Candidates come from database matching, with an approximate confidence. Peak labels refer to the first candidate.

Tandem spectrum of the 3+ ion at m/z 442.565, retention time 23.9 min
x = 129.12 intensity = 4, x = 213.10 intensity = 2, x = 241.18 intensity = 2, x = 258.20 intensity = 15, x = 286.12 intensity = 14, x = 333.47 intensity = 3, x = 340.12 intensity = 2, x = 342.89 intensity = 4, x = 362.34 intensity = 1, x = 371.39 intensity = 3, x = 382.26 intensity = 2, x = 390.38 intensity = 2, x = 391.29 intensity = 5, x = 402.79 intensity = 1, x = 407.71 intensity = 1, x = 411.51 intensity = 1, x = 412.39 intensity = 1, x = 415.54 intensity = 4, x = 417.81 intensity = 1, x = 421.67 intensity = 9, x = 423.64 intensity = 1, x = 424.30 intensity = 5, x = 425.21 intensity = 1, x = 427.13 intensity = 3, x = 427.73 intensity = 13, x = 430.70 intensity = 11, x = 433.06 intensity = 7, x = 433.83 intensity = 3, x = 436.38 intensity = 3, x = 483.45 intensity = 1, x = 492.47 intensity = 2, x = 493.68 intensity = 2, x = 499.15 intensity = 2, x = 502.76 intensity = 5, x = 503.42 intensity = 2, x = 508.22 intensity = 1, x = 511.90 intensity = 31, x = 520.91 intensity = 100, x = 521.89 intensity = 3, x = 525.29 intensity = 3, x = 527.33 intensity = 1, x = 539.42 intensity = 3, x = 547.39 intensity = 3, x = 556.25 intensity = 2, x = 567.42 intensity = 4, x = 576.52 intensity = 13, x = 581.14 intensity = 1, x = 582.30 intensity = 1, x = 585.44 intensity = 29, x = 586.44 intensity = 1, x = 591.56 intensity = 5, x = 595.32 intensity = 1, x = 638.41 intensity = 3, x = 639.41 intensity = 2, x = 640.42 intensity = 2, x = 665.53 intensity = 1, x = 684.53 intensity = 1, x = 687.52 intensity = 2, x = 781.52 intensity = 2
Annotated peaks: 547.39 -> y5+, 342.89 -> y6++ +H, 391.29 -> y7++ +P, 492.47 -> y9++ +TT, 520.91 -> y10++ +G, 585.44 -> y11++ +E, 286.12 -> b2+ +(cam)-VE, 390.38 -> b7++, 511.90 -> y10-H2O++, 129.12 -> a1+, 258.20 -> a2+, 576.52 -> b11++ or y11-H2O++
Putative peptide: (cam)-VEGTTPHTITGR
Posterior probability: 0.75
Not ruled out: none of these - 0.25
Neutral mass: 1324.673 Da

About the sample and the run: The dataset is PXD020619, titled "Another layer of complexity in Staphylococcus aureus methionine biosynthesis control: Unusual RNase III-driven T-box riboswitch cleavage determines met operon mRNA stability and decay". The sample was obtained from Staphylococcus aureus subsp. aureus str. Newman. Experimental condition: strain: Newman; material: cells; medium: chemically defined medium without methionine; treatment: methionine addition after methionine deprivation; dose: 10 mM methionine; time: 60 min after methionine addition; method: Orbitrap Elite, label-free. Protease used: trypsin. Method used for fragmentation: CID. The fragment scans are low resolution (about ±0.5 m/z).